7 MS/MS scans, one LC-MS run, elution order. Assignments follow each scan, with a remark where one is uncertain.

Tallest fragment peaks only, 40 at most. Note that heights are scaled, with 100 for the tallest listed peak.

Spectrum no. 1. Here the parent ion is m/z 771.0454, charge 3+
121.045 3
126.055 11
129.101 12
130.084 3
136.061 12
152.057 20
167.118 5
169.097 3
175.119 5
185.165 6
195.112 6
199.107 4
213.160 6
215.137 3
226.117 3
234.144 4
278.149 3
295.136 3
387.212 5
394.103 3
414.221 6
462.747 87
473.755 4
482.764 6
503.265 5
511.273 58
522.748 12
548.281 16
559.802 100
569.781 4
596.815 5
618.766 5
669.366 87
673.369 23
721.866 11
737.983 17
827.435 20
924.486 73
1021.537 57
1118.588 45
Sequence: TQSRLT[+79.9663]PPTMPPPPTTQGAPR, 0.45; alternatively T[+79.9663]QSRLTPPTMPPPPTTQGAPR, 0.35; alternatively TQS[+79.9663]RLTPPTMPPPPTTQGAPR, 0.05
These differ only in where the modification sits.
Source protein: Protein CBFA2T1 (RUNX1T1, Q06455); Residues: 47-67; Precursor neutral mass: 2310.114 Da
Peak identities for the leading candidate: 559.802 y11++, 462.747 y9++, 669.366 b6-H3PO4, 924.486 y9, 511.273 y10++, 1021.537 y10, 1118.588 y11, 827.435 y8, 548.281 b10-H3PO4++, 522.748 b9-H2O++, 414.221 y8++, 482.764 b9-H3PO4++, 195.112 int. PP, 175.119 y1, 167.118 int. PP-CO, 199.107 int. PT, 169.097 int. AP, 226.117 int. GAP

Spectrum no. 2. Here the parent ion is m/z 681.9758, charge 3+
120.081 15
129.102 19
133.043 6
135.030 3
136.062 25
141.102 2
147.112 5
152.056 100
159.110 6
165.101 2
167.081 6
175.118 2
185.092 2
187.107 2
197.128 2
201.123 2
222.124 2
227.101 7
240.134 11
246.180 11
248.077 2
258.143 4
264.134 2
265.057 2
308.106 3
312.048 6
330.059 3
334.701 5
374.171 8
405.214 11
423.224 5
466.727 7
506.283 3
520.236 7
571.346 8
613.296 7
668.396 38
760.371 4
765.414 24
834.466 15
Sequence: EKFPEFC[+57.0215]SSPS[+79.9663]PPVEVK, 0.80; alternatively EKFPEFC[+57.0215]SS[+79.9663]PSPPVEVK, 0.05
These differ only in where the modification sits.
Source protein: Integrator complex subunit 3 (INTS3, Q68E01); Residues: 492-508; Precursor neutral mass: 2042.906 Da
Peak identities for the leading candidate: 668.396 y6, 129.102 y1-H2O, 120.081 imm(F), 834.466 y8-H3PO4, 240.134 b2-H2O, 405.214 b3, 246.180 y2, 571.346 y5, 374.171 int. FPE, 466.727 y8++, 613.296 b5-H2O, 133.043 imm(C(cam)), 147.112 y1, 334.701 y6++, 423.224 int. PPVE, 760.371 b6-H2O, 258.143 b2

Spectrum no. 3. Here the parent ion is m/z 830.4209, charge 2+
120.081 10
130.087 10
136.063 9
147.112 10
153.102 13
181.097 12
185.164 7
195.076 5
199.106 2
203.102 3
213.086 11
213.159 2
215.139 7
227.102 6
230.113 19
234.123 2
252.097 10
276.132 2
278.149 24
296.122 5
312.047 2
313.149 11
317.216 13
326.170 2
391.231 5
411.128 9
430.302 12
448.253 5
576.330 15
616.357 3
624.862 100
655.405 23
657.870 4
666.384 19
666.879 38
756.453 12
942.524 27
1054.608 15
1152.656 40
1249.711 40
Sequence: not identified
Precursor neutral mass: 1658.827 Da

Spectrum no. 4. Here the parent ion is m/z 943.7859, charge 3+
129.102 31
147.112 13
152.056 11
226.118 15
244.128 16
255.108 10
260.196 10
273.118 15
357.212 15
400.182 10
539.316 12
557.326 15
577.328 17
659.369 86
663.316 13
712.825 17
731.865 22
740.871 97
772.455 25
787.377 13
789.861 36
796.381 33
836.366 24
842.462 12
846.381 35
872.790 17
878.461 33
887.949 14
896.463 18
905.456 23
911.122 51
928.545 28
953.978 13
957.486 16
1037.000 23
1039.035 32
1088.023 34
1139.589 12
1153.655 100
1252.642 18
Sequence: KDLSLGLDDS[+79.9663]RTNT[+79.9663]PQGVLPSSQLK, 0.50; alternatively KDLSLGLDDSRT[+79.9663]NT[+79.9663]PQGVLPSSQLK, 0.25; alternatively KDLSLGLDDS[+79.9663]RT[+79.9663]NTPQGVLPSSQLK, 0.15
These differ only in where the modification sits.
Source protein: Cyclin-dependent kinase 13 (CDK13, Q14004); Residues: 1045-1069; Precursor neutral mass: 2828.336 Da
Peak identities for the leading candidate: 1153.655 y11, 659.369 y6, 911.122 precursor-H3PO4+++, 789.861 b14-H3PO4++, 1088.023 y20-H3PO4++, 129.102 y1-H2O, 928.545 y9, 772.455 y7, 1037.000 b19-H3PO4++, 577.328 y11++, 957.486 b9, 244.128 b2, 357.212 b3, 557.326 b5, 226.118 b2-H2O, 887.949 y16-H3PO4++, 147.112 y1, 539.316 b5-H2O, 842.462 b8, 260.196 y2, 400.182 int. PSSQ

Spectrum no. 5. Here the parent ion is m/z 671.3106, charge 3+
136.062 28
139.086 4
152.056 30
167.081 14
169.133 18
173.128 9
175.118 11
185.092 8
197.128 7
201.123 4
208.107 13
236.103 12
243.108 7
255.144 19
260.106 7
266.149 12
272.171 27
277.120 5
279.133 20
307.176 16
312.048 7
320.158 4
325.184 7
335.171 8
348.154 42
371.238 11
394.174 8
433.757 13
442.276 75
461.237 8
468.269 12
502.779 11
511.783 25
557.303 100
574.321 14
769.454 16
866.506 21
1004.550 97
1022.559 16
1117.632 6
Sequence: AGM[+15.9949]SSNQSISS[+79.9663]PVLDAVPR, 0.95
Source protein: Serine/arginine repetitive matrix protein 2 (SRRM2, Q9UQ35); Residues: 1394-1412; Precursor neutral mass: 2010.910 Da
Peak identities: 557.303 y5, 442.276 y4, 272.171 y2, 511.783 y10-H3PO4++, 866.506 y8, 255.144 y2-NH3, 169.133 int. PV-CO, 769.454 y7, 1022.559 y10-H3PO4, 433.757 y8++, 468.269 y9-H3PO4++, 371.238 y3, 175.118 y1, 173.128 int. SI-CO, 197.128 int. PV, 243.108 int. NQ, 201.123 int. SI

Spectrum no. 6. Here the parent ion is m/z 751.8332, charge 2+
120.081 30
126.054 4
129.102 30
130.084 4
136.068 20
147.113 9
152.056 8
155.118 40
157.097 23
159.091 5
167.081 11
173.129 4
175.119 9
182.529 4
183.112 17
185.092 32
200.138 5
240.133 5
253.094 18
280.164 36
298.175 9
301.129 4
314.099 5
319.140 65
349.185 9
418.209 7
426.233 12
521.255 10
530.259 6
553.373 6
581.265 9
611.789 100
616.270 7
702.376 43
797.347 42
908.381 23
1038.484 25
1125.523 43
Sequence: S[+79.9663]IPSLQSEYVHY, 0.99
Source protein: Dual specificity protein phosphatase CDC14A (CDC14A, Q9UNH5); Residues: 583-594; Precursor neutral mass: 1501.652 Da
Peak identities: 611.789 y10++, 319.140 y2, 1125.523 y9, 797.347 y6, 280.164 b3-H3PO4, 185.092 int. PS, 1038.484 y8, 157.097 int. PS-CO, 908.381 y7-NH3, 253.094 a2, 183.112 b2-H3PO4, 426.233 int. PSLQ, 167.081 int. PS-H2O, 581.265 y4, 298.175 int. IPS, 418.209 y3, 301.129 y2-H2O

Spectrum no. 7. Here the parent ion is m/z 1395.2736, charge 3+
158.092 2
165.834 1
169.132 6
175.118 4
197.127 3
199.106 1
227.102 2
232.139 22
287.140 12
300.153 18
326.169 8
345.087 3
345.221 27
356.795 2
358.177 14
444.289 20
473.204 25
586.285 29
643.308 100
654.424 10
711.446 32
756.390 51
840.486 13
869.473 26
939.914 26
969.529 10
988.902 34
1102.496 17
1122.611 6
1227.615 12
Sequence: [+42.0106]-MLADLGLIGTIGEDDEVPVEPES[+79.9663]DS[+79.9663]GDEEEEGPIVLGR, 0.70; alternatively [+42.0106]-MLADLGLIGT[+79.9663]IGEDDEVPVEPESDS[+79.9663]GDEEEEGPIVLGR, 0.10; alternatively [+42.0106]-MLADLGLIGT[+79.9663]IGEDDEVPVEPES[+79.9663]DSGDEEEEGPIVLGR, 0.10
These differ only in where the modification sits.
Source protein: Probable ATP-dependent RNA helicase DDX27 (DDX27, Q96GQ7); Residues: 1-38; Precursor neutral mass: 4182.799 Da
Peak identities for the leading candidate: 643.308 b6, 756.390 b7, 988.902 y18-H3PO4++, 711.446 y7, 586.285 b5, 345.221 y3, 869.473 b8, 473.204 b4, 232.139 y2, 444.289 y4, 300.153 int. LAD, 358.177 b3, 840.486 y8, 287.140 b2, 1227.615 y11, 969.529 y9, 654.424 y6, 326.169 int. EVP, 1122.611 b11-H2O, 169.132 int. VP-CO, 175.118 y1, 197.127 int. VP, 158.092 y1-NH3, 227.102 int. EP, 199.106 int. EP-CO

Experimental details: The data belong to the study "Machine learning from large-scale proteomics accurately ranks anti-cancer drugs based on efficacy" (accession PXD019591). The sample comes from Homo sapiens. Peptides were produced with trypsin as the protease. Instrument used: Q Exactive Plus.